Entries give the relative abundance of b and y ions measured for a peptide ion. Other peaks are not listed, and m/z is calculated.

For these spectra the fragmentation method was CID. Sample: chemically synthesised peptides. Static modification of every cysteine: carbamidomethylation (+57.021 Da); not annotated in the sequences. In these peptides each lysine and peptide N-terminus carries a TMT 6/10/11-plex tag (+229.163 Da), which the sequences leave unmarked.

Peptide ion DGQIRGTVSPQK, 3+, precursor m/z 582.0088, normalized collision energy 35
- [252.671 2] y2^2+
- [301.197 16] y3^2+
- [344.713 4] y4^2+
- [345.197 25] b1
- [376.276 29] y1
- [400.235 25] b5^2+
- [402.219 2] b2
- [428.746 5] b6^2+
- [479.269 9] b7^2+
- [504.334 13] y2
- [528.804 7] b8^2+
- [530.277 25] b3
- [551.333 5] y8^2+
- [572.320 29] b9^2+
- [601.387 56] y3
- [607.875 5] y9^2+
- [620.846 4] b10^2+
- [643.361 15] b4
- [671.904 5] y10^2+
- [684.875 22] b11^2+
- [688.419 36] y4
- [700.415 100] y11^2+
- [787.488 11] y5
- [799.462 4] b5
- [888.535 4] y6
- [945.557 16] y7
- [1056.600 4] b8
- [1143.632 4] b9

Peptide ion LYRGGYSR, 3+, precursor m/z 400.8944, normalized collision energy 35
- [131.579 10] y2^2+
- [175.119 100] y1
- [213.111 6] y3^2+
- [241.622 5] y4^2+
- [262.151 25] y2
- [270.132 9] y5^2+
- [331.713 54] b3^2+
- [343.254 45] b1
- [348.183 10] y6^2+
- [360.224 9] b4^2+
- [388.734 54] b5^2+
- [425.214 24] y3
- [429.714 20] y7^2+
- [470.266 36] b6^2+
- [482.236 30] y4
- [506.318 36] b2
- [513.782 86] b7^2+
- [539.257 73] y5

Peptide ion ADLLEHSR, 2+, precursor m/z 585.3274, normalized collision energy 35
- [175.119 13] y1
- [262.151 6] y2
- [301.207 12] b1
- [377.714 6] y6^2+
- [399.210 71] y3
- [416.234 100] b2
- [435.227 3] y7^2+
- [454.756 31] b6^2+
- [498.272 28] b7^2+
- [528.253 10] y4
- [529.318 28] b3
- [641.337 13] y5
- [642.402 35] b4
- [754.421 100] y6
- [771.445 94] b5
- [869.448 13] y7
- [908.504 15] b6
- [995.536 18] b7

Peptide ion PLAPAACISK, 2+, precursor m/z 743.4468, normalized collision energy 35
- [376.276 4] y1
- [439.752 4] y6^2+
- [440.307 33] b2
- [463.308 7] y2
- [511.344 48] b3
- [576.392 3] y3
- [608.397 1] b4
- [679.434 5] b5
- [736.422 2] y4
- [750.471 2] b6
- [807.460 7] y5
- [878.497 4] y6
- [910.502 4] b7
- [975.549 100] y7
- [1023.586 4] b8
- [1046.587 19] y8
- [1110.618 3] b9
- [1159.671 3] y9

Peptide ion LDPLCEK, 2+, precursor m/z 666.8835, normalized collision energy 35
- [343.254 8] b1
- [376.276 7] y1
- [458.281 86] b2
- [505.318 4] y2
- [778.433 2] y4
- [828.449 2] b5
- [875.486 100] y5
- [957.491 5] b6
- [990.513 9] y6

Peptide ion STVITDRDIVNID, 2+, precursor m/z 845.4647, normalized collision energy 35
- [317.202 5] b1
- [361.172 1] y3
- [418.250 7] b2
- [460.240 2] y4
- [501.793 9] b7^2+
- [517.318 17] b3
- [530.767 3] y9^2+
- [559.306 38] b8^2+
- [573.324 7] y5
- [587.309 14] y10^2+
- [615.848 46] b9^2+
- [630.402 18] b4
- [665.382 21] b10^2+
- [687.367 4] y12^2+
- [688.351 3] y6
- [722.404 100] b11^2+
- [731.450 13] b5
- [778.946 66] b12^2+
- [959.479 4] y8
- [1002.578 3] b7
- [1060.527 8] y9
- [1117.605 4] b8
- [1173.611 7] y10
- [1230.689 2] b9
- [1272.679 2] y11
- [1329.758 8] b10
- [1373.727 4] y12
- [1443.800 4] b11

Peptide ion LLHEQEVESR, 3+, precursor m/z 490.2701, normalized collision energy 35
- [175.119 5] y1
- [245.635 6] y4^2+
- [262.151 69] y2
- [297.202 59] b3^2+
- [343.254 8] b1
- [361.724 72] b4^2+
- [374.185 4] y6^2+
- [391.194 37] y3
- [425.753 100] b5^2+
- [438.707 5] y7^2+
- [456.338 55] b2
- [507.236 6] y8^2+
- [539.808 19] b7^2+
- [563.778 2] y9^2+
- [593.397 73] b3
- [604.330 71] b8^2+
- [619.305 57] y5
- [647.846 4] b9^2+
- [722.440 20] b4
- [747.363 41] y6
- [850.498 2] b5
- [876.406 15] y7

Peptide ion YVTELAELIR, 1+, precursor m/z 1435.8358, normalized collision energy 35
- [492.302 7] b2
- [530.330 1] y4
- [593.350 8] b3
- [601.367 1] y5
- [714.451 19] y6
- [722.392 33] b4
- [835.476 34] b5
- [843.493 2] y7
- [906.513 42] b6
- [944.541 2] y8
- [1035.556 100] b7
- [1043.609 4] y9
- [1148.640 89] b8
- [1261.724 44] b9